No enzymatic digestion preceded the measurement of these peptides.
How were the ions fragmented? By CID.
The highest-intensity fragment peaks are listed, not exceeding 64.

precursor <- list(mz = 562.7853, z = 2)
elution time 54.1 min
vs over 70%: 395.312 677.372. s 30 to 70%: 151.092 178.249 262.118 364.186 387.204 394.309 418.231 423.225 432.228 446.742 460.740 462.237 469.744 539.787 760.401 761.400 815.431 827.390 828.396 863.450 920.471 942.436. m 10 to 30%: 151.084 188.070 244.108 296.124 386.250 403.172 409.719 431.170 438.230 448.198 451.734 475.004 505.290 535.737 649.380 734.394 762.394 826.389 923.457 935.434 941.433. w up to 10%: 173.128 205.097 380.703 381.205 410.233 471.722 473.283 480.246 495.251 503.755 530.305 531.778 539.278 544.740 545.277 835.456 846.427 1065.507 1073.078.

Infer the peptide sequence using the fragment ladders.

Converting the precursor at m/z 562.7853 (2+) to neutral mass gives 1123.556 Da.

y ions: C-terminus first, starting mass water plus a proton (19.018):
y1 205.097: +186.079 = W
y2 262.118: +57.021 = G
y3 448.198: +186.080 = W
From the final y ion to the full peptide (MH+): 676.37 = a gap, left open

b-ion ladder, read starting at the N-terminus, from a single proton (1.007):
b 386.250: +385.243 = a gap, left open
b 473.283: +87.033 = S
b 530.305: +57.022 = G
b 677.372: +147.067 = F
b 863.450: +186.078 = W
b 920.471: +57.021 = G
Interval from the last b ion to the full peptide (MH+ less H2O): 186.08 = W

From these steps alone: (385.243 Da)SGFWGW.

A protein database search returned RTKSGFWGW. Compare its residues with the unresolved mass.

RTK accounts for the 385.243 gap (calc. 385.244).
Its calculated mass is 1123.556 Da, and the precursor gives 1123.556.

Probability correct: 99%
Matched peaks: y1 at 205.10; y2-H2O at 244.11; y2 at 262.12; b3 at 386.25; b7-H2O^2+ at 423.23; b7^2+ at 432.23; y3 at 448.20; b8-H2O^2+ at 451.73; b8^2+ at 460.74; b4 at 473.28; b5 at 530.31; a6 at 649.38; b6 at 677.37; a7 at 835.46; b7-NH3 at 846.43; b7 at 863.45; b8 at 920.47